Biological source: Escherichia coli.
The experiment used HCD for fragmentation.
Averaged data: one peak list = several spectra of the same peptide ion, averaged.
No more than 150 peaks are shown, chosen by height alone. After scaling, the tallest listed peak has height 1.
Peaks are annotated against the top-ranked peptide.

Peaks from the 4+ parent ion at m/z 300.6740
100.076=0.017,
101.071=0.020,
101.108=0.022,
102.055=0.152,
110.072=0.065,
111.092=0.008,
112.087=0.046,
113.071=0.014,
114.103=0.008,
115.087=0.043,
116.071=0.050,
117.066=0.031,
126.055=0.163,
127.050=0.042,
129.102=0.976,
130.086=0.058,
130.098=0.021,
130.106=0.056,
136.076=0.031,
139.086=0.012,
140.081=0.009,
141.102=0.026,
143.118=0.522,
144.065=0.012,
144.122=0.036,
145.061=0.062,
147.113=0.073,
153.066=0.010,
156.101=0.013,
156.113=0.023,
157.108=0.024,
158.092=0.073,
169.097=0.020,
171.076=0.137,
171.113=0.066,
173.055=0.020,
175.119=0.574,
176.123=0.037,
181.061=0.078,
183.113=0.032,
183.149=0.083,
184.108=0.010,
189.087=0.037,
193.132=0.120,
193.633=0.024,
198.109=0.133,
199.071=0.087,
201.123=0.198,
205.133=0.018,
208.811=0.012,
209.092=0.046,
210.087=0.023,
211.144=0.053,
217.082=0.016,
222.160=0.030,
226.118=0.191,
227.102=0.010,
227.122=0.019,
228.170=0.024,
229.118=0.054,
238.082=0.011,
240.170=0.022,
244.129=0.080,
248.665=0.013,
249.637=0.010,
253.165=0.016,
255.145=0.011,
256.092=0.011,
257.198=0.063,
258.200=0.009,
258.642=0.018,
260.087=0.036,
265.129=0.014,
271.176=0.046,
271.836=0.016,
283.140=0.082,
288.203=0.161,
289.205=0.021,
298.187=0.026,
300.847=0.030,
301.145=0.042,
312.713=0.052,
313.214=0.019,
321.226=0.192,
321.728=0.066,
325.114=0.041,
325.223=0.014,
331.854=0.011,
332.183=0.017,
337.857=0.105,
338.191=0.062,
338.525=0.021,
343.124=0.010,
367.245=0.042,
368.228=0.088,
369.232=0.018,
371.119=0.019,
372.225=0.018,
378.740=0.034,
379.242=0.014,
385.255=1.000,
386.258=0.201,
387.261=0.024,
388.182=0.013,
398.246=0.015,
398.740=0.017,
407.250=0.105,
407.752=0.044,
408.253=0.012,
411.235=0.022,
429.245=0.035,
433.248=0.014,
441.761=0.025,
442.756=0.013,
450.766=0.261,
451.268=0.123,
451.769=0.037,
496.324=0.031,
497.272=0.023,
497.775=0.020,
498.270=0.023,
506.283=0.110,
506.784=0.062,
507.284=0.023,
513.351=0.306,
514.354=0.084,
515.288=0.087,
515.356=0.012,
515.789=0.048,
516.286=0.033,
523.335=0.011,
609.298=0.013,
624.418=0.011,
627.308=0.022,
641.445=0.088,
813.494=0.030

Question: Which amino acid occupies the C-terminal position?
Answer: Arginine, written R.

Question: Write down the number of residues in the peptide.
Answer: It has 11 residues.

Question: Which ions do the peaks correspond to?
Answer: 101.108 (immonium K), 102.055 (immonium E), 112.087 (immonium R-NH3), 117.066 (internal-SG-CO), 127.050 (internal-SG-H2O), 143.118 (a2+), 144.122 (a2+ isotope), 145.061 (internal-SG), 157.108 (y1-H2O+), 158.092 (y1-NH3+), 171.113 (b2+), 173.055 (internal-GD), 175.119 (y1+), 176.123 (y1+ isotope), 183.149 (internal-PL-CO), 189.087 (internal-ES-CO), 193.132 (y3++), 193.633 (y3++ isotope), 199.071 (internal-ES-H2O), 201.123 (internal-VE-CO), 211.144 (internal-PL), 217.082 (internal-ES), 229.118 (internal-VE), 244.129 (internal-DK), 248.665 (y4-NH3++), 257.198 (internal-KK), 258.200 (internal-KK isotope), 260.087 (internal-SGD), 271.176 (y2-NH3+), 271.836 (y7+++), 288.203 (y2+), 289.205 (y2+ isotope), 301.145 (internal-GDK), 312.713 (y5-NH3++), 313.214 (y5-NH3++ isotope), 321.226 (y5++), 321.728 (y5++ isotope), 367.245 (y3-H2O+), 368.228 (y3-NH3+), 369.232 (y3-NH3+ isotope), 372.225 (internal-DKK), 378.740 (y6++), 379.242 (y6++ isotope), 385.255 (y3+), 386.258 (y3+ isotope), 387.261 (y3+ 2nd isotope), 388.182 (internal-SGDK), 398.246 (y7-H2O++), 398.740 (y7-NH3++), 407.250 (y7++), 407.752 (y7++ isotope), 408.253 (y7++ 2nd isotope), 429.245 (internal-GDKK), 441.761 (y8-H2O++), 450.766 (y8++), 451.268 (y8++ isotope), 451.769 (y8++ 2nd isotope), 496.324 (y4-NH3+), 506.283 (y9-H2O++), 506.784 (y9-H2O++ isotope), 507.284 (y9-H2O++ 2nd isotope), 513.351 (y4+), 514.354 (y4+ isotope), 515.288 (y9++), 515.356 (y4+ 2nd isotope), 515.789 (y9++ isotope), 516.286 (y9++ 2nd isotope), 624.418 (y5-NH3+), 641.445 (y5+), 813.494 (y7+)

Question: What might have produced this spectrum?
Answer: {"AVESGDKKPLR": "very high"}